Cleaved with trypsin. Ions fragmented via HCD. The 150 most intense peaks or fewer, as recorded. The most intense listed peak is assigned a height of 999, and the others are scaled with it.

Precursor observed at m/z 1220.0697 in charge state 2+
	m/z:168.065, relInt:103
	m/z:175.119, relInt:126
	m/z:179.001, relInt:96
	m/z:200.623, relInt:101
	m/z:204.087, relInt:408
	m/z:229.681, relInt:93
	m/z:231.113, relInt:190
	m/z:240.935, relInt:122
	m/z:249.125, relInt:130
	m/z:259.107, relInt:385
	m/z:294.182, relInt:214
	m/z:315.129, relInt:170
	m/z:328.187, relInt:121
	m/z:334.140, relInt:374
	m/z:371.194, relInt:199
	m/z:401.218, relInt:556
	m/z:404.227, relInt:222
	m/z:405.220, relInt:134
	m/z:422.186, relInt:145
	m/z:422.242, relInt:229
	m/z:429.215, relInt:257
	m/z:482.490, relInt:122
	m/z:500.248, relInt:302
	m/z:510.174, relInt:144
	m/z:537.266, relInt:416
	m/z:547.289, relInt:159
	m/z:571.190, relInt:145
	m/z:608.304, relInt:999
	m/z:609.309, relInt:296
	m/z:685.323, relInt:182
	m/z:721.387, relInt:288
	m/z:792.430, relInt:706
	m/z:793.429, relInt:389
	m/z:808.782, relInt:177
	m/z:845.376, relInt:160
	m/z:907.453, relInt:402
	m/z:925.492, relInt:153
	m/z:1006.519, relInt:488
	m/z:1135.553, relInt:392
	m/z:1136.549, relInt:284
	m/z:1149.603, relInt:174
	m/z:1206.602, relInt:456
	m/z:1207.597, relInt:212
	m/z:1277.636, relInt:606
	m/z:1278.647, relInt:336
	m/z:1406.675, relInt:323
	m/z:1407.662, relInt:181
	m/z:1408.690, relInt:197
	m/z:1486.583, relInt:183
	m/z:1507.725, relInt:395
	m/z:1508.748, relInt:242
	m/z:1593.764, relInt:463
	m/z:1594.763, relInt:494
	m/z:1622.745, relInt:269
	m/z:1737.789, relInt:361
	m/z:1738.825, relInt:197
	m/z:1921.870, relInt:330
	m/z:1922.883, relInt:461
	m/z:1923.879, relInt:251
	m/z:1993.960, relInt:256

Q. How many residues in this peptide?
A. 23 residues long.

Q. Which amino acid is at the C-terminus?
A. Lysine [K].

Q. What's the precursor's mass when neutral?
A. Applying (m/z − 1.00728) × 2 yields 2438.125 Da.

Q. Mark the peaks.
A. 294.182 [y2], 422.242 [y3], 537.266 [y4], 608.304 [y5], 721.387 [y6], 792.430 [y7], 907.453 [y8], 1006.519 [y9], 1135.553 [y10], 1206.602 [y11], 1277.636 [y12], 1406.675 [y13], 1507.725 [y14], 1622.745 [y15], 1921.870 [y18], 334.140 [b3], 404.227 [y3-H2O], 259.107 [b2-H2O], 429.215 [b4-H2O], 500.248 [b5-H2O], 685.323 [b7-H2O], 249.125 [a2], 315.129 [int. ADQ], 371.194 [int. AAEV], 609.309 [y5 isotope], 793.429 [y7 isotope], 1136.549 [y10 isotope], 1207.597 [y11 isotope], 1278.647 [y12 isotope], 1922.883 [y18 isotope], 1923.879 [y18 2nd isotope]

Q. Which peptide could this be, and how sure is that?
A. EFGIAGQNDTEAAEVDAIADQFK
Probability correct: 99%
Competing matches: none found

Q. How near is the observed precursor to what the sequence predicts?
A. A theoretical m/z of 1220.0692 puts the error at +0.4 ppm.

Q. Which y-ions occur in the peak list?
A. y2, y3, y4, y5, y6, y7, y8, y9, y10, y11, y12, y13, y14, y15 and y18.

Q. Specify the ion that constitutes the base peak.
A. That's y5 at m/z 608.304, in other words the last 5 residues (ADQFK), charge 1+.